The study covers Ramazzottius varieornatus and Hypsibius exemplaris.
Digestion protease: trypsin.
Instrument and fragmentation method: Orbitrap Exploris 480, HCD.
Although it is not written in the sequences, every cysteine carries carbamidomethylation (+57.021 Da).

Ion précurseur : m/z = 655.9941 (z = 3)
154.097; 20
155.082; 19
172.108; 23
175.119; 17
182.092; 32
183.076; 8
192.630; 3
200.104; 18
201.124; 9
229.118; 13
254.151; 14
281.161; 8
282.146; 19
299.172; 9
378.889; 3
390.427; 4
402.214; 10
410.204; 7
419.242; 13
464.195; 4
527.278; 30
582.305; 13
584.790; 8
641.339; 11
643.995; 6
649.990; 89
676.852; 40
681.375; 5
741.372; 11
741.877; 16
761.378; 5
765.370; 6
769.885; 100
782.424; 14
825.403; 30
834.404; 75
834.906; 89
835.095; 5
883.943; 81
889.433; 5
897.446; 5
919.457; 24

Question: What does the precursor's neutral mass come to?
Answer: Evaluating 3 × (m/z − 1.00728) gives 1964.960 Da.

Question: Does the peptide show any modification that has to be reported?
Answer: No, none.

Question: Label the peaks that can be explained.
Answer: [(175.119, "y1"), (419.242, "y3"), (582.305, "y4"), (681.375, "y5"), (782.424, "y6"), (897.446, "y7"), (527.278, "y8++"), (584.790, "y9++"), (641.339, "y10++"), (676.852, "y11++"), (741.372, "y12++"), (769.885, "y13++"), (834.404, "y14++"), (883.943, "y15++"), (919.457, "y16++"), (200.104, "b2"), (299.172, "b3"), (402.214, "y3-NH3"), (761.378, "y13-NH3++"), (825.403, "y14-H2O++"), (182.092, "b2-H2O"), (183.076, "b2-NH3"), (281.161, "b3-H2O"), (282.146, "b3-NH3"), (410.204, "b4-H2O"), (765.370, "b14-H2O++"), (172.108, "a2"), (649.990, "p-H2O+++"), (201.124, "int TV"), (229.118, "int VE"), (741.877, "y12++ M+1"), (834.906, "y14++ M+1")]

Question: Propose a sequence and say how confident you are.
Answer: QAVEGEALDRDTVYPFR (confidence 0.99)

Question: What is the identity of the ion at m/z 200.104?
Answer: The m/z 200.104 peak is b2, meaning the first 2 residues (QA), charge 1+.

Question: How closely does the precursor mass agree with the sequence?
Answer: Calc. m/z 655.9937, error +0.6 ppm.